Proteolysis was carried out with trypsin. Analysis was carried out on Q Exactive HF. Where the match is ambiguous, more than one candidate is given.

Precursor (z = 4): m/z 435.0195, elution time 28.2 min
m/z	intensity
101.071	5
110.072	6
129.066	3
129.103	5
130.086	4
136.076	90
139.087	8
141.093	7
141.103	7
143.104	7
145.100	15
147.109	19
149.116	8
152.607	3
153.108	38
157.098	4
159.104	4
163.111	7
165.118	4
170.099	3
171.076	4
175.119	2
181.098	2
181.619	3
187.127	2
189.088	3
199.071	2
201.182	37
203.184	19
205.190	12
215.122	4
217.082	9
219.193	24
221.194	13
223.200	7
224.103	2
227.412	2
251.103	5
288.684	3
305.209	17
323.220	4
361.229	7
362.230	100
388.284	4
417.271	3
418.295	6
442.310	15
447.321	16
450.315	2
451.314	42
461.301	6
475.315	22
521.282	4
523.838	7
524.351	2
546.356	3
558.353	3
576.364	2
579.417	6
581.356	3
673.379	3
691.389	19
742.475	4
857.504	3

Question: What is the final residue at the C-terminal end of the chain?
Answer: That is lysine (K).

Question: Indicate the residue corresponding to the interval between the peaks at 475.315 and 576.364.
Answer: Gap of 101.049 observed, consistent with residue mass 101.048 for threonine (T).

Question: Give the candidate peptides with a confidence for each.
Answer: (+304.21)-GITDYK(+304.21)K(+304.21)
Estimated confidence: confident

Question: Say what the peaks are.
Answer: y(1)+ 451.314, y(2)++ 442.310, y(3)++ 523.838, y(4)++ 581.356, b(1)+ 362.230, b(2)+ 475.315, b(3)+ 576.364, b(4)+ 691.389, b(3)-H2O+ 558.353, b(4)-H2O+ 673.379, a(2)+ 447.321, internal TD-CO 189.088, internal TD-H2O 199.071, internal TD 217.082, imm. Y 136.076, whole tag 305.209

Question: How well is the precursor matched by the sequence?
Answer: The calculated m/z equals 435.0223; accordingly, the error equals -6.4 ppm.